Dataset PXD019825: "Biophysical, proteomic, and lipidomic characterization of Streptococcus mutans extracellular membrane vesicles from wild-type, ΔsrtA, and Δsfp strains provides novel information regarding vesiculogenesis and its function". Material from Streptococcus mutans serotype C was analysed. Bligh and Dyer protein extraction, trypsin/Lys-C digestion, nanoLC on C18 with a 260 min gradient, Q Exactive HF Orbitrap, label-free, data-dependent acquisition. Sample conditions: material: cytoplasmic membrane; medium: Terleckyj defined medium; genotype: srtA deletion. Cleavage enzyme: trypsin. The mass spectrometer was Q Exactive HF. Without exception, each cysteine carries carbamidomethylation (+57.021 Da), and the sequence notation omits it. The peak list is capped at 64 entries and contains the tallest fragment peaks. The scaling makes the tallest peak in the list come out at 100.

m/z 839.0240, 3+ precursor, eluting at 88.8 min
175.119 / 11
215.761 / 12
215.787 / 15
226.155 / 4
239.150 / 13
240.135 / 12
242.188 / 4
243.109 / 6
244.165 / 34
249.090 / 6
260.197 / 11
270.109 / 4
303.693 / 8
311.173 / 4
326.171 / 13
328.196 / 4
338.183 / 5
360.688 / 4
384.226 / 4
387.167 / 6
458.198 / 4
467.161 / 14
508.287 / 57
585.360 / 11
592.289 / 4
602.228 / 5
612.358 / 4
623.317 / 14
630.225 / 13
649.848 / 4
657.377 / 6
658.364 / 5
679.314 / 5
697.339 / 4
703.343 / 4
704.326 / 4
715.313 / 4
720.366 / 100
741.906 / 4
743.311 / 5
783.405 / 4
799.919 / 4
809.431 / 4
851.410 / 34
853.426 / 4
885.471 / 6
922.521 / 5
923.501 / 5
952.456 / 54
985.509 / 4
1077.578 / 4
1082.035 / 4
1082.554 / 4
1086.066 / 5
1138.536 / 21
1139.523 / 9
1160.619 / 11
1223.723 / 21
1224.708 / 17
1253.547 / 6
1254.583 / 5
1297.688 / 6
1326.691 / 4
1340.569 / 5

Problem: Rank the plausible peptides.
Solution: TM(+15.99)M(+15.99)AYLSSSGNSDWTMPDGLYR
Assignment confidence: firm

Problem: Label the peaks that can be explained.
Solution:
mz,ion
175.12,y_1
249.09,b_2
270.11,internal-PDG
338.18,y_2
360.69,y_6++
467.16,b_4
508.29,y_4
602.23,a_5
623.32,y_5
630.23,b_5
679.31,b_6-CH4SO
703.34,y_6-NH3
715.31,a_6
720.37,y_6
743.31,b_6
851.41,y_7
952.46,y_8
1138.54,y_9
1253.55,y_10

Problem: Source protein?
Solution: Penicillin-binding protein PBP1A (pbp1a, A0AAX1K0V0), residues 657 to 678.

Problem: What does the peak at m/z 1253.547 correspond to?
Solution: The ion observed at m/z 1253.547 is y_10. It represents the last 10 residues (DWTMPDGLYR), charge 1+.